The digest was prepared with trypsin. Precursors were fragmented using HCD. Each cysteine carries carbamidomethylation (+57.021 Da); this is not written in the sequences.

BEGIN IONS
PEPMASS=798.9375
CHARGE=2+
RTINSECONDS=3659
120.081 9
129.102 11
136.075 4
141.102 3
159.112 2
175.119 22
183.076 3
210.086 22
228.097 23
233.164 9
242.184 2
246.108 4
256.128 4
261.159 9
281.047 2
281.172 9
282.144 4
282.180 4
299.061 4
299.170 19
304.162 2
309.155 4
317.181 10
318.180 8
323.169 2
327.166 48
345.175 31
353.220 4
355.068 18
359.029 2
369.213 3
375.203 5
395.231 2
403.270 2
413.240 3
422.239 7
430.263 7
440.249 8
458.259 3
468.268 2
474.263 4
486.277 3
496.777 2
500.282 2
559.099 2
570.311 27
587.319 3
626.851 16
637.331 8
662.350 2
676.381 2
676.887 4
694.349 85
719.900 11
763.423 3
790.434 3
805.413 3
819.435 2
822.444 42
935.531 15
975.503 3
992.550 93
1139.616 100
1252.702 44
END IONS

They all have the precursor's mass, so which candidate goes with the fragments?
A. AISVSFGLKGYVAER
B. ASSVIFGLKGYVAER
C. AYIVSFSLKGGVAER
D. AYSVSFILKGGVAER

Choice B, ASSVIFGLKGYVAER.

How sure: near certain
Annotation: 120.081 imm(F) | 136.075 imm(Y) | 175.119 y1+ | 228.097 b3-H2O+ | 233.164 int. IF-CO | 242.184 int. LK | 246.108 b3+ | 261.159 int. IF | 304.162 y2+ | 317.181 a4+ | 318.180 int. IFG | 327.166 b4-H2O+ | 345.175 b4+ | 375.203 y3+ | 430.263 a5+ | 440.249 b5-H2O+ | 458.259 b5+ | 468.268 y8++ | 474.263 y4+ | 496.777 y9++ | 570.311 y10++ | 587.319 b6-H2O+ | 626.851 y11++ | 637.331 y5+ | 662.350 b7+ | 676.381 y12++ | 694.349 y6+ | 719.900 y13++ | 763.423 y14++ | 790.434 parent-NH3++ | 805.413 y7-NH3+ | 822.444 y7+ | 935.531 y8+ | 992.550 y9+ | 1139.616 y10+ | 1252.702 y11+